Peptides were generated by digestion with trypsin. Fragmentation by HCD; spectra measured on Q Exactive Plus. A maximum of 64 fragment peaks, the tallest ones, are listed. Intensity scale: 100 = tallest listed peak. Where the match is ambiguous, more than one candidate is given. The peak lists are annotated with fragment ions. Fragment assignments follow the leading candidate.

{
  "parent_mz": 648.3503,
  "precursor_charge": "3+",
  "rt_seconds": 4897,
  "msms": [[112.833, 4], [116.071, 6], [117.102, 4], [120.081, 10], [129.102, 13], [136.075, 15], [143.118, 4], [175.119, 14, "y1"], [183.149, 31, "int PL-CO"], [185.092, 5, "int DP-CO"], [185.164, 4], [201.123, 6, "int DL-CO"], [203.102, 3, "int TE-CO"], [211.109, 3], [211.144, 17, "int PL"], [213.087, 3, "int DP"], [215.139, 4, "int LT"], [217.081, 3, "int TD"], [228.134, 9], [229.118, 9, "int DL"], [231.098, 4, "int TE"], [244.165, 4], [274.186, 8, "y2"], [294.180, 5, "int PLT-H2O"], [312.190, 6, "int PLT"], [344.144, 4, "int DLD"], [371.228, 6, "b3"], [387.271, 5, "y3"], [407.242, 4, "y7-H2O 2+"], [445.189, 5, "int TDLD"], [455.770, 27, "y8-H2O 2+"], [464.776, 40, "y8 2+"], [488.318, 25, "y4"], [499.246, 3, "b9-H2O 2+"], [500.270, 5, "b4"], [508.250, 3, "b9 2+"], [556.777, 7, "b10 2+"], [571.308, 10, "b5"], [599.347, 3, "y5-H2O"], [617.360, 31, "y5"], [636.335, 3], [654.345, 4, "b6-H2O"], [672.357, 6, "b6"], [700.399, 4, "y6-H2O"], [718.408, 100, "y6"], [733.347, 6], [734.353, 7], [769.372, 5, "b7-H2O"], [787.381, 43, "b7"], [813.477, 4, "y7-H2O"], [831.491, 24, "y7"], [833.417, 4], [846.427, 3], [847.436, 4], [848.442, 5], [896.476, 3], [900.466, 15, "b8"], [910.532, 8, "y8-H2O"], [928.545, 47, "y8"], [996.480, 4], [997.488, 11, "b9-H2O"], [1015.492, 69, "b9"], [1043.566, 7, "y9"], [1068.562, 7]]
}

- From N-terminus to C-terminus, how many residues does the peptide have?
  The peptide has 17 residues.

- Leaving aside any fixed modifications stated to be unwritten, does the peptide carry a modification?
  The answer is no.

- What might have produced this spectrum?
  KLEEATDLDPLTETLVR, near certain

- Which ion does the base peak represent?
  m/z 718.408 is labelled y6, which refers to the last 6 residues (TETLVR), charge 1+.